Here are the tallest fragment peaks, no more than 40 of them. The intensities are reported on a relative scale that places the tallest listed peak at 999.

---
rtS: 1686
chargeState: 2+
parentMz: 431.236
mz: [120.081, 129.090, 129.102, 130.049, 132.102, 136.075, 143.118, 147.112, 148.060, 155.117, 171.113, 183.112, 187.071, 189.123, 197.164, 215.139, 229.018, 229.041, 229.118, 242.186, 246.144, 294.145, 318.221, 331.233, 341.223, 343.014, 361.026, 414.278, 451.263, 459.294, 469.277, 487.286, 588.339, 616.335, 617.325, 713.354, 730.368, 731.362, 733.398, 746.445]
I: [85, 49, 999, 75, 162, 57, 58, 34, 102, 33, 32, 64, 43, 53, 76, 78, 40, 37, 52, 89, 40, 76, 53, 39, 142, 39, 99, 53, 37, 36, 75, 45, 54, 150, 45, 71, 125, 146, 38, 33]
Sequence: KIGSTENL [98%]
Modified residues: none
Formula: C36H64N10O14
Theoretical neutral mass: 860.4603 Da
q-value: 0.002
Measured neutral mass: 860.457 Da
Residues whose order the peaks leave open: K1-I2, G3-T5
Annotation: y1 (132.102), y2 (246.144), b2 (242.186), b5 (487.286), b6 (616.335), b7 (730.368), y2-NH3 (229.118), b5-H2O (469.277), b7-NH3 (713.354), a5 (459.294)

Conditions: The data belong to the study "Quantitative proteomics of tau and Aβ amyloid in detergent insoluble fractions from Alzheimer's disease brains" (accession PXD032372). The sample material stems from Homo sapiens. The digesting enzyme was Lys-N. Mass spectrometer: Orbitrap Eclipse. Fragmentation method: HCD.